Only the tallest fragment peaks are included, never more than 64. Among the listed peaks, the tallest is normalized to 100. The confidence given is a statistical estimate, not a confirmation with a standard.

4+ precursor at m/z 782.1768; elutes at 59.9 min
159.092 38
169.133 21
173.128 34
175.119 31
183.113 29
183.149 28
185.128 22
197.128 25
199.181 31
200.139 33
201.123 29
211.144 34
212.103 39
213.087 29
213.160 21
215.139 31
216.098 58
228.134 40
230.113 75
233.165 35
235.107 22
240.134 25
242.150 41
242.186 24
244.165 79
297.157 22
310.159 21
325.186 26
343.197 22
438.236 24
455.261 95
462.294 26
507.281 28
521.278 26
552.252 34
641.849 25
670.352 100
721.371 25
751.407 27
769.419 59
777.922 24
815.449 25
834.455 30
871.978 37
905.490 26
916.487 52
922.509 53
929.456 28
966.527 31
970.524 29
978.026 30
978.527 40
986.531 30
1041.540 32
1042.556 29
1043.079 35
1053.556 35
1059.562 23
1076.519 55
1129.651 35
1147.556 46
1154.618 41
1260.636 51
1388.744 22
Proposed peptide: TQNAHTKFILQTLQLKLAC(cam)FVSQPNPK (0.99)
Mods: carbamidomethylation on C19 | Formula: C141H229N39O39S | Intensity explained: 64% | Cleavages seen: 18 of 26 | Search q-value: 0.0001 | Protein: Uncharacterized protein (Dmel\CG4554, Q9W246) | Protein positions: 832-858 | Observed mass: 3124.678 Da | Residues the ladder does not order: T1-Q2, N3-H5, T6-F8, S22-Q23, P24-N25, P26-K27
Interpreted peaks: 185.128 -> int(LA); 197.128 -> int(TL-H2O); 212.103 -> b2-H2O; 213.087 -> b2-NH3; 215.139 -> int(TL); 216.098 -> int(SQ); 228.134 -> y4^2; 230.113 -> b2; 242.150 -> int(LQ); 242.186 -> int(LK); 244.165 -> y2; 310.159 -> b8^3; 325.186 -> int(LQT-H2O); 343.197 -> int(LQT); 438.236 -> y4-NH3; 455.261 -> y4; 521.278 -> b9^2; 552.252 -> b5; 641.849 -> b11^2; 670.352 -> y6; 751.407 -> y13^2; 769.419 -> y7; 777.922 -> precursor-NH3^4; 815.449 -> y14^2; 871.978 -> y15^2; 916.487 -> y8; 922.509 -> y16^2; 978.026 -> y17-NH3^2; 978.527 -> y17-NH3^2 isotope; 986.531 -> y17^2; 1041.540 -> b9; 1043.079 -> y18^2; 1076.519 -> y9; 1147.556 -> y10; 1260.636 -> y11; 1388.744 -> y12

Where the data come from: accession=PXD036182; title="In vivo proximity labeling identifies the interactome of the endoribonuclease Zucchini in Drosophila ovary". The sample material stems from Drosophila melanogaster. The digestion used trypsin. Spectra were acquired by HCD fragmentation; the instrument was Orbitrap Eclipse.